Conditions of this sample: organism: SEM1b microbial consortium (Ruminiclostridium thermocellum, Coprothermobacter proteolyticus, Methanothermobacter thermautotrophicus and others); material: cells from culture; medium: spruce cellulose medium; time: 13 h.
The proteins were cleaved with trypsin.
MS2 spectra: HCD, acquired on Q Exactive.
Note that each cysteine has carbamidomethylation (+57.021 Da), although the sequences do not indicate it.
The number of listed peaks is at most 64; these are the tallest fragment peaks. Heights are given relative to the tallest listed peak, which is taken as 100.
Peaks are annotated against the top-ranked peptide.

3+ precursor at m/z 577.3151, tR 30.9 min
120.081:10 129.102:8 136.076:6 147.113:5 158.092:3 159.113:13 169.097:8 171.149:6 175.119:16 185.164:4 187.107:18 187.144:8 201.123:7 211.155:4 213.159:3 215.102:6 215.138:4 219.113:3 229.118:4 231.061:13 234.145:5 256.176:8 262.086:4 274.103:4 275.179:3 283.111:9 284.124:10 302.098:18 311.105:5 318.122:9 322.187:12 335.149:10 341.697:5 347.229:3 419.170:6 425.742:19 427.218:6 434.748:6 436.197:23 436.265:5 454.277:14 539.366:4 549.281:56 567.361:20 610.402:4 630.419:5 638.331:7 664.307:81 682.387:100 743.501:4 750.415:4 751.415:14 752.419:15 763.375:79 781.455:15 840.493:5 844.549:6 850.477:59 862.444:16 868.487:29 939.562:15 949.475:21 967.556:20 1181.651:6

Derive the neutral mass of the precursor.
1728.923 Da; that is (m/z − 1.00728) times 3.

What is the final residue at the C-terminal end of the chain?
Arginine, i.e. R.

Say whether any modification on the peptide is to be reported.
No, none to report.

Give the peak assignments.
120.081 b(2)-NH3^2; 158.092 y(1)-NH3; 159.113 internal VS-CO; 169.097 internal VS-H2O; 175.119 y(1); 187.107 internal VS; 187.144 internal TL-CO; 201.123 internal LD-CO; 215.102 internal DV; 215.138 internal TL; 229.118 internal LD; 256.176 b(2); 262.086 internal TC; 275.179 b(5)-H2O^2; 318.122 y(2)-NH3; 335.149 y(2); 341.697 b(6)^2; 419.170 y(3)-NH3; 425.742 b(8)-H2O^2; 427.218 internal PTLD; 434.748 b(8)^2; 436.197 y(3); 436.265 b(4)-H2O; 454.277 b(4); 539.366 a(5); 549.281 y(4); 567.361 b(5); 664.307 y(5); 682.387 b(6); 763.375 y(6); 781.455 b(7); 840.493 a(8); 850.477 b(8)-H2O; 862.444 y(7); 868.487 b(8); 939.562 a(9); 949.475 y(8); 967.556 b(9); 1181.651 b(11)

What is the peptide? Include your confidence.
  RVPTLDVSVVDLTCR, 99%

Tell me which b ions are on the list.
b2, b4, b5, b6, b7, b8, b9 and b11.